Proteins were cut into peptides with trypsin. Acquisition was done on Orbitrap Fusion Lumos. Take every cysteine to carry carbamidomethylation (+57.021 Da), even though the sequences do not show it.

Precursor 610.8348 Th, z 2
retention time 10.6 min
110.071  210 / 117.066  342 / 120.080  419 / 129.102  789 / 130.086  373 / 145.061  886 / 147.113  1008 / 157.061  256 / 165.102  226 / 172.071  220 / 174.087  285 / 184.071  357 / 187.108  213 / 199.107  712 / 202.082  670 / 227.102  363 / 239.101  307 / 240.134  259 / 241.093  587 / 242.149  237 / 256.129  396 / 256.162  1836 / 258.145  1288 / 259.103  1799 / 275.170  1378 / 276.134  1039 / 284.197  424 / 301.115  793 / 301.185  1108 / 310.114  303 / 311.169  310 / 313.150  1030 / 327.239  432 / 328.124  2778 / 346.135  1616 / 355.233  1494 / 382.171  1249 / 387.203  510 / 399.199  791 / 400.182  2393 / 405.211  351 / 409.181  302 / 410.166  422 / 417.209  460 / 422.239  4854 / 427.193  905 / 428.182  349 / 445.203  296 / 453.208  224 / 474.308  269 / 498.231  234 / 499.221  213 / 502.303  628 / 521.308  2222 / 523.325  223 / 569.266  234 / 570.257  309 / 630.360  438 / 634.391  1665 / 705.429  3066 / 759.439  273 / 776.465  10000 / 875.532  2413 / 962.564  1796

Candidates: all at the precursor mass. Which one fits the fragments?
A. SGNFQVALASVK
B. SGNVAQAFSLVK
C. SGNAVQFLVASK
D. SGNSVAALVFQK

D = SGNSVAALVFQK.

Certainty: very high
Interpreted peaks: 147.113 -> y1 +K, 275.170 -> y2 +Q, 422.239 -> y3 +F, 521.308 -> y4 +V, 634.391 -> y5 +L, 705.429 -> y6 +A, 776.465 -> y7 +A, 875.532 -> y8 +V, 962.564 -> y9 +S, 145.061 -> b2 +SG, 259.103 -> b3 +N, 346.135 -> b4 +S, 445.203 -> b5 +V, 129.102 -> y1-H2O, 130.086 -> y1-NH3, 258.145 -> y2-NH3, 405.211 -> y3-NH3, 759.439 -> y7-NH3, 241.093 -> b3-H2O, 328.124 -> b4-H2O, 427.193 -> b5-H2O, 498.231 -> b6-H2O, 569.266 -> b7-H2O, 117.066 -> a2, 417.209 -> a5, 172.071 -> GN internal, 174.087 -> NS-CO internal, 184.071 -> NS-H2O internal, 187.108 -> SV internal, 202.082 -> NS internal, 242.149 -> VAA internal, 276.134 -> FQ internal, 284.197 -> ALV internal, 355.233 -> VAAL internal, 120.080 -> immonium F